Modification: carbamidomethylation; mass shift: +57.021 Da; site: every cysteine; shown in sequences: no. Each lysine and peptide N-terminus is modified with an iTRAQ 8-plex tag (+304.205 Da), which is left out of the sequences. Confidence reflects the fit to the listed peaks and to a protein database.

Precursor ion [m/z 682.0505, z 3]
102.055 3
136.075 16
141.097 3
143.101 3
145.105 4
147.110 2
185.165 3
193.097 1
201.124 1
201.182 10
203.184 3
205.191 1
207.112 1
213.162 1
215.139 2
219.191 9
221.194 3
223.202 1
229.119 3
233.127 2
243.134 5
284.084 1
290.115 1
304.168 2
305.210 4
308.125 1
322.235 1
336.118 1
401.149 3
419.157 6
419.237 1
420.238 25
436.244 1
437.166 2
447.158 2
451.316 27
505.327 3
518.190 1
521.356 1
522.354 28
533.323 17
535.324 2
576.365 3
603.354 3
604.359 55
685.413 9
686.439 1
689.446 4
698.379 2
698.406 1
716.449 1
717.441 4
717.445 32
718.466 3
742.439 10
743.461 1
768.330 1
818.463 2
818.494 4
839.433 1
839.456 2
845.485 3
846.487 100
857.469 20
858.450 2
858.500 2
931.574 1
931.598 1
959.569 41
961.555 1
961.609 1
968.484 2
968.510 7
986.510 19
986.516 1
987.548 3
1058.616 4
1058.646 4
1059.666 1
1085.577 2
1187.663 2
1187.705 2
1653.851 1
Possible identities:
* DLALELVEN(deam)GYAK [near certain]
Modifications: deamidation on N9; Formula: C78[13C]14H150N20[15N]2O29; Calculated mass: 2043.1349 Da; Intensity explained: 77%; Backbone bonds with an ion: 12 of 12; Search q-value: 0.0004
Matched peaks: Imm-E 102.055, Imm-Y 136.075, VE-CO internal 201.124, LE-CO internal 215.139, VE internal 229.119, LE internal 243.134, intact tag 305.210, N(deam)GY internal 336.118, b1 420.238, y1 451.316, a2 505.327, y2 522.354, b2 533.323, a3 576.365, b3 604.359, y3 685.413, a4 689.446, b4 717.445, y4 742.439, a5 818.494, b5 846.487, y5 857.469, a6 931.574, b6 959.569, y6 986.510, b7 1058.646, y7 1085.577

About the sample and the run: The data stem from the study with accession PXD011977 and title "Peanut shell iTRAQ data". This one is from Arachis hypogaea. Sample details: run type: fraction series; material: shell; extract: high-pH reversed-phase peptide fraction; itraq channels: mixed treatment conditions. The enzyme used for digestion was trypsin. Tandem mass spectra were obtained on TripleTOF 5600.